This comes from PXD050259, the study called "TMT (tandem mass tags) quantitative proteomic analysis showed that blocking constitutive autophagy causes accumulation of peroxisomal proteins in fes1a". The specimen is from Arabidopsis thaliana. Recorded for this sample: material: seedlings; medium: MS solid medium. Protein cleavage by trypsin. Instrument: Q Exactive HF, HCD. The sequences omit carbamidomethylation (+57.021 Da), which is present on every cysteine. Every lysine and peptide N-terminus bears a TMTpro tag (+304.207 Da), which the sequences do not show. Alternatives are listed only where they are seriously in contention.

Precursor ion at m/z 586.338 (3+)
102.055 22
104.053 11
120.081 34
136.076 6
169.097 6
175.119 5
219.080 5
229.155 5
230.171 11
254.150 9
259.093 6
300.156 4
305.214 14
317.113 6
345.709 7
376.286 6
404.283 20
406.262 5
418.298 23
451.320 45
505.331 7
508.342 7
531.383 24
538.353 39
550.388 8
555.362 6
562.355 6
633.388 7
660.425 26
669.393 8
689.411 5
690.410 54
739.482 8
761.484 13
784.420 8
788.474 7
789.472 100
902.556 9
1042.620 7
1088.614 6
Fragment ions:
102.055: E immonium
104.053: M immonium
219.080: internal MS
259.093: internal EE
300.156: internal LAD
305.214: cleaved tag
418.298: b_1
451.320: y_1
531.383: b_2
538.353: y_2
660.425: b_3
669.393: y_3
784.420: y_4
789.472: b_4
902.556: b_5
1088.614: b_7
Suggested sequence: LIEELADMSK (confident, 99%)
Formula: C65[13C]14H135N13[15N]4O24S
Intensity explained: 58%
Bond coverage: 9 of 9
Measured neutral mass: 1755.992 Da